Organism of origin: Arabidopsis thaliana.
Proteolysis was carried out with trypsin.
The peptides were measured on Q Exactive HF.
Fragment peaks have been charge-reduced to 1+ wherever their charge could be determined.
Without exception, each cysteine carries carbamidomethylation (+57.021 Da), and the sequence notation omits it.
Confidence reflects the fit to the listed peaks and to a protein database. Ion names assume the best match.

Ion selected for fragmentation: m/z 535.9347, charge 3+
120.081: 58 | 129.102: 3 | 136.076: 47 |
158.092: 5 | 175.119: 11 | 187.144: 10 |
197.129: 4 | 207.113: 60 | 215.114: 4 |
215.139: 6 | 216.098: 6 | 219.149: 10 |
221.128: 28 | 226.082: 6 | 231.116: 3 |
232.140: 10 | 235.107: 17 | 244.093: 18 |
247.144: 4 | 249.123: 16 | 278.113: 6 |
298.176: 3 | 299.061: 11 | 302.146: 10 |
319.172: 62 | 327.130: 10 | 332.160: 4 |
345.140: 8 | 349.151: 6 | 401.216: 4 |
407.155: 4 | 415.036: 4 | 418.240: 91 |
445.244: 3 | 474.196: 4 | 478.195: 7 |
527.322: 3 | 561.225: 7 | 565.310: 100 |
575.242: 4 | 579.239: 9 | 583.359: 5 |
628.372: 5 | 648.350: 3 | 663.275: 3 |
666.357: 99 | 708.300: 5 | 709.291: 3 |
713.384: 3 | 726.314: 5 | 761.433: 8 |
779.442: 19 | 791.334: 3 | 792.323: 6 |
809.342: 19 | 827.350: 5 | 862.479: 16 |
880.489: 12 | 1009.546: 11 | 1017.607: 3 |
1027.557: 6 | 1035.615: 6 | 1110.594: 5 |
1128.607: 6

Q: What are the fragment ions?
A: 175.119: y_1 +R; 232.140: y_2 +G; 319.172: y_3 +S; 418.240: y_4 +V; 565.310: y_5 +F; 666.357: y_6 +T; 779.442: y_7 +L; 880.489: y_8 +T; 1027.557: y_9 +F; 1128.607: y_10 +T; 235.107: b_2 +AY; 349.151: b_3 +N; 478.195: b_4 +E; 579.239: b_5 +T; 726.314: b_6 +F; 827.350: b_7 +T; 158.092: y_1-17; 215.114: y_2-17; 302.146: y_3-17; 401.216: y_4-17; 648.350: y_6-18; 761.433: y_7-18; 862.479: y_8-18; 1009.546: y_9-18; 1110.594: y_10-18; 561.225: b_5-18; 708.300: b_6-18; 809.342: b_7-18; 207.113: a_2; 187.144: int(TL-28); 197.129: int(TL-18); 215.139: int(TL); 216.098: int(NE-28); 219.149: int(FV-28); 221.128: int(TF-28); 226.082: int(NE-18); 244.093: int(NE); 247.144: int(FV); 249.123: int(TF); 278.113: int(YN); 327.130: int(NET-18); 345.140: int(NET); 407.155: int(YNE); 120.081: imm(F); 136.076: imm(Y)

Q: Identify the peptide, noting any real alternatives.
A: AYNETFTLTFVSGR
Reliability: 99%

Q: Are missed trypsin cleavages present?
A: There are none.

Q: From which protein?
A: Acetyl-CoA carboxylase 1 (ACC1, Q38970), residues 1727 to 1740; the same sequence is also encoded elsewhere (other genes: 8).

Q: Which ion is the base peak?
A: The ion y_5 gives the peak at m/z 565.310; it corresponds to the last 5 residues (FVSGR), charge 1+.

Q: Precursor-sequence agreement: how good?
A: A theoretical m/z of 535.9351 puts the error at -0.7 ppm.